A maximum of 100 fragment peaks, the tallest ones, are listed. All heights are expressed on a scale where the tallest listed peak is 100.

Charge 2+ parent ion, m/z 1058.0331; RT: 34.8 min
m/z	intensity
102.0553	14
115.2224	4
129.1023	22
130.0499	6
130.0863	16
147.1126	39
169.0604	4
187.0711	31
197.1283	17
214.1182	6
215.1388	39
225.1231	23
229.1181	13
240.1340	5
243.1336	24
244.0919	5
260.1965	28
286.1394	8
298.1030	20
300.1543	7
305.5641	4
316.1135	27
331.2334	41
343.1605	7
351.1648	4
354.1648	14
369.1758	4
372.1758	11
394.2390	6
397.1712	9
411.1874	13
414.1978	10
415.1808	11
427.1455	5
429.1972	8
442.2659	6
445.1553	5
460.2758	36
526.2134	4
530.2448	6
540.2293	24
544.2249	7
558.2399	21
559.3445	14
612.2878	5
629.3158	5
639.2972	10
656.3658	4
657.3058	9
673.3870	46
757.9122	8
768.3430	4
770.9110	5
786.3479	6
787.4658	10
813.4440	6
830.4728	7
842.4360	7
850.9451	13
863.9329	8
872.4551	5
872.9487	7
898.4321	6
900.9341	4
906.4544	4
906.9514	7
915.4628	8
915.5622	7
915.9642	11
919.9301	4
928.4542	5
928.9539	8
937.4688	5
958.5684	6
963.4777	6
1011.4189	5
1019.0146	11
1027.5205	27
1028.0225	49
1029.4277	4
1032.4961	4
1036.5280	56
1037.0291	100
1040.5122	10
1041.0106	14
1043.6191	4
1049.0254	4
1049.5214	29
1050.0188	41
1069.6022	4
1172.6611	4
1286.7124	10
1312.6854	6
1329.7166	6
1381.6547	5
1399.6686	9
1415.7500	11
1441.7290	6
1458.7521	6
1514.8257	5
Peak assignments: y1 +K at 147.11, y2 +I at 260.20, y3 +A at 331.23, y4 +E at 460.28, y5 +V at 559.34, y6 +N at 673.39, y7 +R[Deamidated] at 830.47, y8 +K at 958.57, y11 +NEQ at 1329.72, y12 +E at 1458.75, b2 +EL at 243.13, b3 +E at 372.18, b4 +G at 429.20, b5 +E at 558.24, b6 +V at 657.31, b7 +E at 786.35, b9 +NE at 1029.43, y1-H2O at 129.10, y1-NH3 at 130.09, y4-H2O at 442.27, y6-NH3 at 656.37, y7-NH3 at 813.44, y9-NH3 at 1069.60, y11-NH3 at 1312.69, y12-NH3 at 1441.73, y15-NH3(2+) at 863.93, b2-H2O at 225.12, b3-H2O at 354.16, b4-H2O at 411.19, b5-H2O at 540.23, b6-H2O at 639.30, b7-H2O at 768.34, b9-H2O at 1011.42, b16-NH3(2+) at 919.93, a1 at 102.06, a2 at 215.14, a5 at 530.24, a6 at 629.32, precursor-H2O(2+) at 1049.03, precursor-NH3(2+) at 1049.52, internal EG-H2O at 169.06, internal EG at 187.07, internal NV at 214.12, internal EV at 229.12, internal EN at 244.09, internal GEV at 286.14, internal EGE-H2O at 298.10, internal LEG at 300.15, internal EGE at 316.11, internal VEN at 343.16, internal NVEA at 414.20, internal EGEV at 415.18, precursor-NH3(2+) isotope at 1050.02
Proposed peptide: ELEGEVENEQKR[Deamidated]NVEAIK, fairly high, 90%
Intensity explained: 59%
Bonds covered: 15 of 17
Source protein: Myosin-1 (Myh1, Q5SX40)
Protein positions: 1828-1845
Measured neutral mass: 2114.052 Da
Order not fixed by the main ion series: E1-L2, N8-E9

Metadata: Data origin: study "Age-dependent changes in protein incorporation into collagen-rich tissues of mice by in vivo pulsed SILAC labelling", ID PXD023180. The material is from Mus musculus. Recorded for this sample: treatment: pulsed SILAC heavy lysine diet. Proteolysis was carried out with trypsin. Fragmentation by HCD.